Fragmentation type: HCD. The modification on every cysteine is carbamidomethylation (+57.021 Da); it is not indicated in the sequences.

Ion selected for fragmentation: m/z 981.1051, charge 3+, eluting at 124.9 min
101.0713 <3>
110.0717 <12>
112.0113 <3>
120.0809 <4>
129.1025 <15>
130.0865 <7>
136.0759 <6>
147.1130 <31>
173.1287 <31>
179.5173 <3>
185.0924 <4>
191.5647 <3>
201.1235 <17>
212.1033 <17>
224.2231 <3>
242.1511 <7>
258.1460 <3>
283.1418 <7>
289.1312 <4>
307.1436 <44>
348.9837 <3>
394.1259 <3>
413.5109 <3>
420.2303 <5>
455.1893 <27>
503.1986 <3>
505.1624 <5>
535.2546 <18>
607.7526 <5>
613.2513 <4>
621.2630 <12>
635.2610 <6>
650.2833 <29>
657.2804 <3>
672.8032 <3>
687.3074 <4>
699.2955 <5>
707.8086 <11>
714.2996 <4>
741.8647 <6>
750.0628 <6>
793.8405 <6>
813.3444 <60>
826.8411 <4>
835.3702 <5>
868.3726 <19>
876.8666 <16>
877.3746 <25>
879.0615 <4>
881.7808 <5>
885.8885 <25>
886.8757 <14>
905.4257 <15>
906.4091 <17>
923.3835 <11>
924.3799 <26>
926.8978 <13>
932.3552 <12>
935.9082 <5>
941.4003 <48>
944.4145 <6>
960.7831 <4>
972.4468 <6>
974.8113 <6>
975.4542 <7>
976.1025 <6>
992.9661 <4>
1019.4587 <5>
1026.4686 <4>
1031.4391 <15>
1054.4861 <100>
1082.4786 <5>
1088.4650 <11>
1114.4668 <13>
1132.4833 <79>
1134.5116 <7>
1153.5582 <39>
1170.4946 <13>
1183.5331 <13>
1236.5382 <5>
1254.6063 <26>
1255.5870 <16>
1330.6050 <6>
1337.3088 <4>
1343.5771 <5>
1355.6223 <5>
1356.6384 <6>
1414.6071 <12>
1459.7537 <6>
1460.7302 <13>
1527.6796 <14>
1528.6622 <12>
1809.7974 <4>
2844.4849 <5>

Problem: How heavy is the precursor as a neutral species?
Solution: M = (m/z − 1.00728) × 3 = 2940.293 Da.

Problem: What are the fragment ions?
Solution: 1054.4861 y8+, 1132.4833 b10+, 813.3444 y6+, 941.4003 y7+, 307.1436 y2+, 1153.5582 y9+, 147.1130 y1+, 173.1287 a2+, 650.2833 y5+, 455.1893 int. PNAGD, 924.3799 y7-NH3+, 1254.6063 y10+, 885.8885 b17-H2O++, 868.3726 b8+, 535.2546 y4+, 201.1235 b2+, 212.1033 int. PN, 129.1025 y1-H2O+, 905.4257 y16++, 1031.4391 b9+, 1527.6796 y13+, 1114.4668 b10-H2O+, 110.0717 imm(H), 1414.6071 b13+, 923.3835 y7-H2O+, 707.8086 b13++, 283.1418 int. PNA, 242.1511 int. LQ, 130.0865 y1-NH3+, 136.0759 imm(Y), 793.8405 b15++, 944.4145 b18++, 935.9082 b18-NH3++, 420.2303 y3+, 699.2955 b13-NH3++, 1343.5771 b12+, 289.1312 y2-H2O+, 714.2996 b7-NH3+, 394.1259 int. YDD, 101.0713 imm(Q)

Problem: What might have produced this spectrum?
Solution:
1. SLNNCAAHYTPNAGDTTVLQYDDICK (99%)